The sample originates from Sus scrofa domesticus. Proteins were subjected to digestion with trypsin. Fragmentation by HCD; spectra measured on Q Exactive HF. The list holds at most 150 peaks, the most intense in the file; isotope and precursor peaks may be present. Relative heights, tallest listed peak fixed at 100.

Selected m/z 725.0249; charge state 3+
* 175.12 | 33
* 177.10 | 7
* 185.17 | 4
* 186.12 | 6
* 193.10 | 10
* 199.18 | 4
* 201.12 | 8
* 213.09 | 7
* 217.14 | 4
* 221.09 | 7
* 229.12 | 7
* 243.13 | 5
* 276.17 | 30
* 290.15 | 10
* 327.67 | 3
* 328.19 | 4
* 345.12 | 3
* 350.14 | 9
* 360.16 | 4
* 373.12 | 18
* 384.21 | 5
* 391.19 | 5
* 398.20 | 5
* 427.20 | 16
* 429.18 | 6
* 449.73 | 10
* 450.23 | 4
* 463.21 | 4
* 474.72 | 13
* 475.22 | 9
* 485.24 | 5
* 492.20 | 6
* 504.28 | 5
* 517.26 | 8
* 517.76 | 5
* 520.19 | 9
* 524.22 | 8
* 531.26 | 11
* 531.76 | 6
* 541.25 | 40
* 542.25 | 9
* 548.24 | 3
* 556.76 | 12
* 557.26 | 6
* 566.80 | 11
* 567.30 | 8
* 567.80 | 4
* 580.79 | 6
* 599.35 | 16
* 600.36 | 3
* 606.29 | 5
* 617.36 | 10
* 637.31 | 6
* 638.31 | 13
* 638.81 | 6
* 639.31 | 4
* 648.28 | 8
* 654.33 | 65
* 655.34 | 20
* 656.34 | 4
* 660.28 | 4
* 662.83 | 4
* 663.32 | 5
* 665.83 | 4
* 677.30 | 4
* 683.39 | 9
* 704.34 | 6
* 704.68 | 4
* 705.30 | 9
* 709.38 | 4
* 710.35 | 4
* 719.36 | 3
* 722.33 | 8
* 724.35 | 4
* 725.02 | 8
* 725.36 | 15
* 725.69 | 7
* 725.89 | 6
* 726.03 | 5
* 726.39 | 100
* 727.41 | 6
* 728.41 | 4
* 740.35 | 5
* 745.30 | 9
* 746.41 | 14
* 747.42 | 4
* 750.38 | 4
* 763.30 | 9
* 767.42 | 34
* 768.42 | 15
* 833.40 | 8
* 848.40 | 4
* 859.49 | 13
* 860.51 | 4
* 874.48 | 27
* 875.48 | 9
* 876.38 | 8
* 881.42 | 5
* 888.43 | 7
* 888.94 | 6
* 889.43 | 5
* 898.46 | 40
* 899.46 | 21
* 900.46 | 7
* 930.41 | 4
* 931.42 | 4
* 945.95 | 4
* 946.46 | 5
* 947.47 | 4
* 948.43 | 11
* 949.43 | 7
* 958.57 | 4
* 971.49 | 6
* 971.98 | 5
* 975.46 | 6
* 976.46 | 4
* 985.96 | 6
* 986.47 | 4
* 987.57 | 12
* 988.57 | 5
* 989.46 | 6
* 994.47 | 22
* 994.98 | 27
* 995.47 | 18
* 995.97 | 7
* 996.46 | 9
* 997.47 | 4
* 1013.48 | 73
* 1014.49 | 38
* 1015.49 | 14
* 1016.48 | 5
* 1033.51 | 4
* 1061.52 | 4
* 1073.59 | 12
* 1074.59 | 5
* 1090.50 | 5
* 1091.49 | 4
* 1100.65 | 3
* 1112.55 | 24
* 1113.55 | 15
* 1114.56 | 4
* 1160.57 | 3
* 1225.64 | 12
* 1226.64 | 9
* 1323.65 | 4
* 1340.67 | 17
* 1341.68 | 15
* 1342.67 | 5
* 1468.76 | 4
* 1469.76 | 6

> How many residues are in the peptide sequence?
Residue count: 17.

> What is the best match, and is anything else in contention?
[+57.0215]-KPDC[+57.0215]FKDLVDMLLNHDR, 90%

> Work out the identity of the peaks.
m/z 175.12: y1
m/z 186.12: b1
m/z 201.12: int. DL-CO
m/z 213.09: int. PD
m/z 229.12: int. DL
m/z 290.15: y2
m/z 327.67: y5++
m/z 328.19: int. DLV
m/z 360.16: int. DML
m/z 373.12: int. PDC[+57.0215]
m/z 384.21: y6++
m/z 398.20: b3
m/z 427.20: y3
m/z 449.73: y7++
m/z 450.23: y7++ iso1
m/z 474.72: b7++
m/z 475.22: b7++ iso1
m/z 520.19: int. PDC[+57.0215]F
m/z 524.22: y4-NH3
m/z 531.26: b8++
m/z 531.76: b8++ iso1
m/z 541.25: y4
m/z 542.25: y4 iso1
m/z 580.79: b9++
m/z 637.31: y5-NH3
m/z 638.31: b10++
m/z 638.81: b10++ iso1
m/z 639.31: b10++ iso2
m/z 648.28: int. PDC[+57.0215]FK
m/z 654.33: y5
m/z 655.34: y5 iso1
m/z 656.34: y5 iso2
m/z 663.32: y16+++
m/z 677.30: a5
m/z 705.30: b5
m/z 725.02: precursor+++
m/z 725.36: precursor+++ iso1
m/z 725.69: precursor+++ iso2
m/z 726.03: precursor+++ iso3
m/z 750.38: y6-NH3
m/z 767.42: y6
m/z 768.42: y6 iso1
m/z 833.40: b6
m/z 888.43: y14++
m/z 888.94: y14++ iso1
m/z 898.46: y7
m/z 899.46: y7 iso1
m/z 900.46: y7 iso2
m/z 930.41: b7-H2O
m/z 945.95: y15++
m/z 948.43: b7
m/z 949.43: b7 iso1
m/z 985.96: y16-NH3++
m/z 986.47: y16-NH3++ iso1
m/z 994.47: y16++
m/z 994.98: y16++ iso1
m/z 995.47: y16++ iso2
m/z 995.97: y16++ iso3
m/z 996.46: y8-NH3
m/z 1013.48: y8
m/z 1014.49: y8 iso1
m/z 1015.49: y8 iso2
m/z 1061.52: b8
m/z 1112.55: y9
m/z 1113.55: y9 iso1
m/z 1114.56: y9 iso2
m/z 1160.57: b9
m/z 1225.64: y10
m/z 1226.64: y10 iso1
m/z 1323.65: y11-NH3
m/z 1340.67: y11
m/z 1341.68: y11 iso1
m/z 1342.67: y11 iso2
m/z 1468.76: y12
m/z 1469.76: y12 iso1